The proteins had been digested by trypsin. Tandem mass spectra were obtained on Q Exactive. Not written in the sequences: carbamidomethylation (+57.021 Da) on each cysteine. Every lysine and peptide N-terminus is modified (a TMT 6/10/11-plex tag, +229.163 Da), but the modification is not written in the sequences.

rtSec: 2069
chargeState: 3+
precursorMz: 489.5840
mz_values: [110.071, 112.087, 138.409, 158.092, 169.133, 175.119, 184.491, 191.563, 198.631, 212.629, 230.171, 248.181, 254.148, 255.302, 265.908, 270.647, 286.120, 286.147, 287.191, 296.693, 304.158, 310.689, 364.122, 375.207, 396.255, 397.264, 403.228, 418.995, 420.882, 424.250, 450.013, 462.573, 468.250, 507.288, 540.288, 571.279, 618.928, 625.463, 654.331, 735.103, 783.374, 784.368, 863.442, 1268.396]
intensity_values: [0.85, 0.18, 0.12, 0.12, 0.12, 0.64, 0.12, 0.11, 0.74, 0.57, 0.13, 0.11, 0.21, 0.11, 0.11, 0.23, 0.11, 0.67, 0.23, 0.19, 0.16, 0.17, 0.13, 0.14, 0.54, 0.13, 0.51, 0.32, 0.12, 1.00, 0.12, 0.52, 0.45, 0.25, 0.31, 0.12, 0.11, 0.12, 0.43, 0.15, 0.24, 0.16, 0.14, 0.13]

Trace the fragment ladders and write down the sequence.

A neutral mass of 1465.730 Da follows from the precursor at m/z 489.5840 with charge 3+.

For the y series, read from the C-terminus and start from water plus a proton (19.018):
y1 175.119: +156.101 = R
y2 304.158: +129.039 = E
y3 403.228: +99.070 = V
y4 540.288: +137.060 = H
y5 654.331: +114.043 = N
y6 783.374: +129.043 = E
Last y ion to MH+: 683.36 = residues left unassigned

b-ion series, N-terminus onward, starting at 1.007 (a proton):
b1 287.191: +286.184 = G with the terminal +229.16
b2 424.250: +137.059 = H

The complement of y 783.374 lies 260.12 from b 424.250: a mass that would fit L/I + M(+15.99), or P + Y

These singly charged ions give only part of the sequence: GH<gap 260.12>ENHVER.

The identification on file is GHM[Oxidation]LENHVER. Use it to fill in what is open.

The gap of 260.12 is M[Oxidation]L, calculated 260.119.
The whole peptide comes to 1465.730 Da, against 1465.730 measured.

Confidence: very high
Annotated peaks: 110.07 H immonium | 112.09 R-NH3 immonium | 158.09 y1-NH3 | 175.12 y1 | 212.63 b2^2 | 230.17 tag ion | 270.65 y4^2 | 286.15 b3^2 | 287.19 b1 | 304.16 y2 | 396.26 a2 | 403.23 y3 | 424.25 b2 | 468.25 prec-CH4SO^3 | 507.29 b3-CH4SO | 540.29 y4 | 654.33 y5 | 783.37 y6